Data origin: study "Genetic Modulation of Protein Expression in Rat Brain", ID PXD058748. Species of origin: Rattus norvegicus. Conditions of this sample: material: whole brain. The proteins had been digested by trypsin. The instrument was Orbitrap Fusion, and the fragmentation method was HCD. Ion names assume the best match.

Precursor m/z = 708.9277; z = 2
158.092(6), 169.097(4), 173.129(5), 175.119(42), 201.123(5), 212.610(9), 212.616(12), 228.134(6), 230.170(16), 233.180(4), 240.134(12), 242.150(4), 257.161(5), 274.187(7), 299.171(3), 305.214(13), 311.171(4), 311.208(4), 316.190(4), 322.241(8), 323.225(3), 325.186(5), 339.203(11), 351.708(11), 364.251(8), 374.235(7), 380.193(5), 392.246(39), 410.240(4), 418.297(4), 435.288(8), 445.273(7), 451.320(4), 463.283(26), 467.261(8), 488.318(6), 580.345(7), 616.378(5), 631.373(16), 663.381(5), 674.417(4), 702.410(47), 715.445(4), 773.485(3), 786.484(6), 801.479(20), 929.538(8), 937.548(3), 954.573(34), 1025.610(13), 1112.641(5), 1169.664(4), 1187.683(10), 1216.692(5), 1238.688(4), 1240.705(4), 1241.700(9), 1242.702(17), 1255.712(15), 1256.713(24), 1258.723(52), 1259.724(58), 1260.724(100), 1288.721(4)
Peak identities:
175.119 y1 +R
274.187 y2 +V
488.318 y4 +LT
616.378 y5 +Q
715.445 y6 +V
786.484 y7 +A
954.573 y9 +PA
1025.610 y10 +A
392.246 b1 +[TMTpro]-S
463.283 b2 +A
631.373 b4 +PA
702.410 b5 +A
801.479 b6 +V
929.538 b7 +Q
158.092 y1-NH3
257.161 y2-NH3
937.548 y9-NH3
445.273 b2-H2O
364.251 a1
435.288 a2
674.417 a5
773.485 a6
240.134 int. APA
242.150 int. AAV
299.171 int. AVQ
311.171 int. APAA
339.203 int. PAAV
467.261 int. PAAVQ
580.345 int. PAAVQL
305.214 tag ion
Proposed peptide: [TMTpro]-SAPAAVQLTVR, 99%
Elemental formula: C56[13C]7H110N16[15N]2O18 | Monoisotopic mass: 1415.8421 Da | Error: -0.9 ppm | Intensity explained: 46% | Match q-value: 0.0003 | Source protein: Pyruvate dehydrogenase E1 component subunit beta, mitochondrial (Pdhb, P49432) | Location: 26-36 | Taxon: Rattus norvegicus | Precursor neutral mass: 1415.841 Da | Order taken from the database: P3-A4, L8-T9